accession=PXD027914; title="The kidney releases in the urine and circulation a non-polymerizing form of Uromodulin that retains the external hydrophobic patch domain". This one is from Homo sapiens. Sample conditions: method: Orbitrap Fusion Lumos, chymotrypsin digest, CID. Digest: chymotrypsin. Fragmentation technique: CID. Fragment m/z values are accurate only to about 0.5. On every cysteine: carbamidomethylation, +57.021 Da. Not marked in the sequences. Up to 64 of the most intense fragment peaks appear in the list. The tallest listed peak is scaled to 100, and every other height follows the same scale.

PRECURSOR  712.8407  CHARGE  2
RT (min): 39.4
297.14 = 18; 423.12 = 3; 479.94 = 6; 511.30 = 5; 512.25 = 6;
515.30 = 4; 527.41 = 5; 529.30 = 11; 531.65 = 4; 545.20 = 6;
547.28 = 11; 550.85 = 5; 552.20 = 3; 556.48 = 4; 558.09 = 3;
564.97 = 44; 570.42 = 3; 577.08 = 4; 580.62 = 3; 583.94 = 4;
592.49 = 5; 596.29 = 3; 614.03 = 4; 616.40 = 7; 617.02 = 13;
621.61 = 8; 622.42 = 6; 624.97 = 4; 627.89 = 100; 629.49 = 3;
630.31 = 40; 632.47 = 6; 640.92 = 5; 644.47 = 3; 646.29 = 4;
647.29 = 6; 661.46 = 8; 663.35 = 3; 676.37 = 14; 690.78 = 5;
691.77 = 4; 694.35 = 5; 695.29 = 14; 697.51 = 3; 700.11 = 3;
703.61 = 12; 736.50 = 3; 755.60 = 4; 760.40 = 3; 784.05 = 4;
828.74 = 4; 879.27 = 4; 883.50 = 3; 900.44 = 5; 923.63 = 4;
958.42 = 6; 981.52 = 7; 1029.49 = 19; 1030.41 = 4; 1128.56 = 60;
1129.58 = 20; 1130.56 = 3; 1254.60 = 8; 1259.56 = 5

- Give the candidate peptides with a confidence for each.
  AVPKSSSNEEVMF - 99%

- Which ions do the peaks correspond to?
  297.14 is y_2; 564.97 is b_11++; 570.42 is b_6; 627.89 is y_11++; 630.31 is b_12++; 703.61 is prec-H2O++; 883.50 is b_9-NH3; 900.44 is b_9; 1029.49 is b_10 or y_9; 1128.56 is b_11; 1129.58 is b_11 isotope; 1254.60 is y_11; 1259.56 is b_12

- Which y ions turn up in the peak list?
  y2 and y11.

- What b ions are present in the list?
  b6, b9, b11 and b12.

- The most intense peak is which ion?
  It is y_11++ at m/z 627.89: the last 11 residues (PKSSSNEEVMF), charge 2+.